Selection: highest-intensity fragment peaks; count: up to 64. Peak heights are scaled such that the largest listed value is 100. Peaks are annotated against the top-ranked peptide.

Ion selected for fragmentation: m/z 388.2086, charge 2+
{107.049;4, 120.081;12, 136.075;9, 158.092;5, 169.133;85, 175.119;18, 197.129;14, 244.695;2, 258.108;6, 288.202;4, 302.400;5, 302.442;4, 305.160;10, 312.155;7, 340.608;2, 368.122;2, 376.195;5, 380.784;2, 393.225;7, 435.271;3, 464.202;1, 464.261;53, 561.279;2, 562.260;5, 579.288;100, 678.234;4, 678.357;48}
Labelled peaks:
- 120.081: immonium F
- 158.092: y1-NH3
- 169.133: a2
- 175.119: y1
- 197.129: b2
- 258.108: int(DAA)
- 305.160: y2-NH3
- 312.155: b3
- 376.195: y3-NH3
- 393.225: y3
- 464.261: y4
- 561.279: y5-H2O
- 562.260: y5-NH3
- 579.288: y5
- 678.357: y6
Ranking:
1. PVDAAFR: 99%
Mods: none | Molecular formula: C35H54N10O10 | Share of listed intensity explained: 90% | Bond coverage: 5 of 6 | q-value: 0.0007 | From protein: Hemopexin (HPX, P02790) | Observed mass: 774.403 Da | Termini: one end was not made by the enzyme

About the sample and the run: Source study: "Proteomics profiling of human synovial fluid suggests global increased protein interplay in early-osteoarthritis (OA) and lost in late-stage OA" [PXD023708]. The sample was taken from Homo sapiens. The sample: material: synovial fluid; clinical group: knee osteoarthritis. The proteins had been digested by trypsin. Recorded with HCD fragmentation (instrument: Q Exactive HF-X).